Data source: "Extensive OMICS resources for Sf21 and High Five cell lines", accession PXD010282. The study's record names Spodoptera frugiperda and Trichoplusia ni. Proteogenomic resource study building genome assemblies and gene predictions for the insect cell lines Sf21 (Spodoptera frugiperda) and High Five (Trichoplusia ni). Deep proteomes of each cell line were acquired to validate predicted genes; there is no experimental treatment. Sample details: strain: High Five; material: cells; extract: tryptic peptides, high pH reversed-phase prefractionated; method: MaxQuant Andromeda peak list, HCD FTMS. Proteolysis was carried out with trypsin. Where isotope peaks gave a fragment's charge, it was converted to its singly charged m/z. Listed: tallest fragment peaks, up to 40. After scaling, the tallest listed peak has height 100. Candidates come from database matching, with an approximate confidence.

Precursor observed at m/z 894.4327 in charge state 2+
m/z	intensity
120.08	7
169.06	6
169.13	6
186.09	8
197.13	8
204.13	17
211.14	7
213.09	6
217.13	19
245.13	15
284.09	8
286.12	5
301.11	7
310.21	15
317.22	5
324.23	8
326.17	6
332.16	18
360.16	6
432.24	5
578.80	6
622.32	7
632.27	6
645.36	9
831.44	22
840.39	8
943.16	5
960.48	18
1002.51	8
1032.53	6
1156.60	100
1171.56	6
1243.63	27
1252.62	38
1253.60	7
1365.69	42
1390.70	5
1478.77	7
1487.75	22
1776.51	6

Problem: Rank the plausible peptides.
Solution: {"GQDPFSPVEWNVDLGK": "99%"}

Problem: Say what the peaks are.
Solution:
  204.13 y2
  317.22 y3
  432.24 y4
  645.36 y6
  831.44 y7
  960.48 y8
  1156.60 y10
  578.80 y10++
  1243.63 y11
  622.32 y11++
  1390.70 y12
  1487.75 y13
  186.09 b2
  301.11 b3
  632.27 b6
  169.06 b2-NH3
  284.09 b3-NH3
  169.13 internal PV-CO
  197.13 internal PV
  213.09 internal DP
  217.13 internal PF-CO
  245.13 internal PF
  326.17 internal PVE
  332.16 internal PFS
  360.16 internal DPF
  120.08 F immonium

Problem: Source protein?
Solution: Rab5 GDP/GTP exchange factor isoform X1 (LOC113504389, A0A7E5WP38, Trichoplusia ni), residues 688 to 703.

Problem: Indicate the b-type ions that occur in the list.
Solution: b2, b3 and b6.